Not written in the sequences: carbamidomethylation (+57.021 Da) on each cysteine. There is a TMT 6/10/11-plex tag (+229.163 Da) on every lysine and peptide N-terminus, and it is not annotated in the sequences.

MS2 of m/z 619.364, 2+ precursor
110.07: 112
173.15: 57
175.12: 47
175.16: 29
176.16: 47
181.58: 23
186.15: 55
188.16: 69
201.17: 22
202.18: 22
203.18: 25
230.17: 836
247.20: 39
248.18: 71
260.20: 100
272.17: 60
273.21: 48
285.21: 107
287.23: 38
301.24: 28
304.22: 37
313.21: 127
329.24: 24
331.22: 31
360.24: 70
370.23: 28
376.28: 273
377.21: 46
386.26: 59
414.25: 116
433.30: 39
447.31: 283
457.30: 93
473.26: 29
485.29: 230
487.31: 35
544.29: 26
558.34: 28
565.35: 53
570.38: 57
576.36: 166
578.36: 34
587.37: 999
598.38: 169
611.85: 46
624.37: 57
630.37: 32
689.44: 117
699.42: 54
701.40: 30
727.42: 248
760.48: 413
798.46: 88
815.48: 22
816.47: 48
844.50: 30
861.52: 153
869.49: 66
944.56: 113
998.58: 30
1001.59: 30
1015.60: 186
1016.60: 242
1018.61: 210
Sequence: M[Oxidation]TALEAK
Match probability: 99%
Modifications: oxidation on M1 | Explained intensity: 59% | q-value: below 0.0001 | From protein: Lupus La protein homolog (Ssb, P32067) | Location: 10-16 | Order taken from the database: none
Labelled peaks:
230.17,intact tag
376.28,y1
377.21,b1
414.25,b2-CH4SO
447.31,y2
485.29,b3-CH4SO
558.34,y3-H2O
576.36,y3
587.37,precursor-CH4SO++
598.38,b4-CH4SO
689.44,y4
727.42,b5-CH4SO
760.48,y5
798.46,b6-CH4SO
844.50,y6-NH3
861.52,y6

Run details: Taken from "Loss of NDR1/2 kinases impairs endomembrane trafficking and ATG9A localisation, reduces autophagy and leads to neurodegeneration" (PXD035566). The sample was sourced from Mus musculus. Hippocampus lysis, trypsin digestion, TMT 10-plex labelling, pooling, C18 cleanup, sequential TiO2/Fe-NTA phosphoenrichment (flow-through for total proteome), high-pH reversed-phase fractionation; DDA on Orbitrap Eclipse with HCD MS2 or SPS MS3. Experimental condition: strain: C57BL/6J background; material: hippocampus; time: postnatal day 20; extract: total proteome (phospho-enrichment flow-through), high-pH reversed-phase fraction; tmt mix: 5 control and 5 Ndr1/2 double knockout hippocampi; fraction: high-pH fraction 4. Digestion protease: trypsin. Acquisition: HCD on Orbitrap Eclipse.